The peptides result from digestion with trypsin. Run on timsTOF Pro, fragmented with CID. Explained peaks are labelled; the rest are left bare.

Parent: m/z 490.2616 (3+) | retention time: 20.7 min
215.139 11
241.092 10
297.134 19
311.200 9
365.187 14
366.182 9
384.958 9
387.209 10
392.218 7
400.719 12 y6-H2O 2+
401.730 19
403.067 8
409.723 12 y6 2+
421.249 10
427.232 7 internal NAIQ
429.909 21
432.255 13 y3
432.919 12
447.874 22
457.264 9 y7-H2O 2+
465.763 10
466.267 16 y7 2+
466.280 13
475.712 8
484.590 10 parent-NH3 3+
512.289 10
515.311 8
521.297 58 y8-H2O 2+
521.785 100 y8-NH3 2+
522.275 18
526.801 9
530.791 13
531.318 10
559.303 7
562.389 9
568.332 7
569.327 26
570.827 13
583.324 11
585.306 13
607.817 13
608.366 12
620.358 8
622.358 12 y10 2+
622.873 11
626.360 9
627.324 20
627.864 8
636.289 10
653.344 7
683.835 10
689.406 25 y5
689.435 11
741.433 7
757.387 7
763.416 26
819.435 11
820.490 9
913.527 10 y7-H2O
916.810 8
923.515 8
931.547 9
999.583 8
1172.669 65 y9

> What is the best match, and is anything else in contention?
(pyro)-QNAIQLEEKEKR (95%)

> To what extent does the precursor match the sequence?
m/z calculated: 490.2633. Resulting error: -3.5 ppm.

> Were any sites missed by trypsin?
The missed-cleavage count is 2, with no cut after K9 and K11.

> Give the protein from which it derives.
Clathrin light chain 2 (CLC2, O04209), residues 97 to 108 (not unique: other genes encoding it, 1).

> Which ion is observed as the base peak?
Peak m/z 521.785 -> y8-NH3 2+: the last 8 residues (QLEEKEKR), charge 2+ after loss of ammonia.